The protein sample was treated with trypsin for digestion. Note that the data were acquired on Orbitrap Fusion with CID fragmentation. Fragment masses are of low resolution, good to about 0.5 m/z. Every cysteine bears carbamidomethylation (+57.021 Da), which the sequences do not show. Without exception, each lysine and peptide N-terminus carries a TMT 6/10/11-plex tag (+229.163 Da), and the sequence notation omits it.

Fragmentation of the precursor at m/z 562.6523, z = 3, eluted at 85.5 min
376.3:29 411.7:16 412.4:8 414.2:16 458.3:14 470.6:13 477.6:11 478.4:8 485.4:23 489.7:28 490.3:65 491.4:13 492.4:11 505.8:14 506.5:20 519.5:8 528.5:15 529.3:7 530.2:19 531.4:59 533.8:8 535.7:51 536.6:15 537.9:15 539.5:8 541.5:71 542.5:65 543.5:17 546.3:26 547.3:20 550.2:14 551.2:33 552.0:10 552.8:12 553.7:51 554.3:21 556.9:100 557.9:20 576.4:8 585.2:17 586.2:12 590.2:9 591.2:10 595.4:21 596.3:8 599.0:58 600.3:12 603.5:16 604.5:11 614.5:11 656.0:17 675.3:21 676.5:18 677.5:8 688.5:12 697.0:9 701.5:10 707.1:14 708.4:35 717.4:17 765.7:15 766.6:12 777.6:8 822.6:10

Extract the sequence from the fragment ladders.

The precursor has m/z 562.6523 and charge 3+, which gives a neutral mass of 1684.935 Da.

y ions read from the C-terminal end; the starting point is water plus a proton (19.018):
y1 376.3: +357.3 = K(+229.16)
y2 490.3: +114.0 = N
y3 603.5: +113.2 = L/I
y4 717.4: +113.9 = N
Last y ion to MH+: 968.5 = residues not identified by this step

Series: b; read from: N-terminus; start: a proton (1.007):
b2 458.3: +457.3 = a mass that would fit D + L/I, or E + V, or M + P, or N + N, after taking off the terminal +229.16
b3 595.4: +137.1 = H
b4 708.4: +113.0 = L/I

b 708.4 plus y 717.4 differs from the neutral mass plus two protons by 261.1 = a mass that would fit C(+57.02) + T, or F + N, or M(+15.99) + N

Partial sequence: [457.3 Da]HL[261.1 Da]NLNK. Read L as L or I.

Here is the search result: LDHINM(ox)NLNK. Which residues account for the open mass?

457.3: (tmt)-LD, 457.274 by calculation
261.1: NM(ox), 261.078 by calculation
Total: 1684.934 Da calculated, 1684.935 Da from the precursor.

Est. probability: 0.99
Peak identities: 376.3 [y1]; 490.3 [y2]; 603.5 [y3]; 717.4 [y4]; 546.3 [y7(2+)]; 458.3 [b2]; 595.4 [b3]; 708.4 [b4]; 485.4 [b6(2+)]; 599.0 [b8(2+)]; 656.0 [b9(2+)]; 556.9 [precursor-18(3+)]; 491.4 [y2 iso1]; 596.3 [b3 iso1]